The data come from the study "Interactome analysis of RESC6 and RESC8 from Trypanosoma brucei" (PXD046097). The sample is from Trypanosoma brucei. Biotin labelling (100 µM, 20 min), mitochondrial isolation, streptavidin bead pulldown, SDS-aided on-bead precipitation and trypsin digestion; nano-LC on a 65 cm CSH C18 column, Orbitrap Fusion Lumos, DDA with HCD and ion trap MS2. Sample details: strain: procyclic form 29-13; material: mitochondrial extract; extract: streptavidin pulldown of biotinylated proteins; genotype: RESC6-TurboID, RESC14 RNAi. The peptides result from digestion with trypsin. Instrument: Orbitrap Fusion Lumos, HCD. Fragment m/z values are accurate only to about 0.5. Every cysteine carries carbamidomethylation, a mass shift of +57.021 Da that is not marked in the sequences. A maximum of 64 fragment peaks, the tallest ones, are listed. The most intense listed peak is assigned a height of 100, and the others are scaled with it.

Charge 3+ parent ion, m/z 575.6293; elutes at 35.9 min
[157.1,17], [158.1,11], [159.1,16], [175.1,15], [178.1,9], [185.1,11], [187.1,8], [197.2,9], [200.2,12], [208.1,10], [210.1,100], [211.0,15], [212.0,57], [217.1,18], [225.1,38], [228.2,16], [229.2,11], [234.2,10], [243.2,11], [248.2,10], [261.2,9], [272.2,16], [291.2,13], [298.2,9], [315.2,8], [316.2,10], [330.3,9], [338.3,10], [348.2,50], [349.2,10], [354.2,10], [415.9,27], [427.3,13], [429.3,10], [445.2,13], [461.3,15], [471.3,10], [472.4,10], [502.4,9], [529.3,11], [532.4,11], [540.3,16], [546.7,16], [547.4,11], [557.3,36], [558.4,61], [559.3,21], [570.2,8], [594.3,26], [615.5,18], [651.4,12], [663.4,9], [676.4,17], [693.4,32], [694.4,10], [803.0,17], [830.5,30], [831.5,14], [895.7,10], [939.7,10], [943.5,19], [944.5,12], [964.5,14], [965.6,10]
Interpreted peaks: y1-H2O at 157.1, y1 at 175.1, a2 at 197.2, b2 at 225.1, y2 at 338.3, b3 at 354.2, y7 2+ at 472.4, y8 2+ at 529.3, b10-H2O 2+ at 557.3, b5 at 570.2, y4 at 594.3, y5-NH3 at 676.4, y5 at 693.4, y6 at 830.5, y6 iso1 at 831.5, y7 at 943.5, y7 iso1 at 944.5
Best candidate: SHEESVILHVQQYR - 0.99
Modifications: none | Error: +1.1 ppm | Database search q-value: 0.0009 | Protein's organism: Trypanosoma brucei | Order taken from the database: S1-H2, E4-S5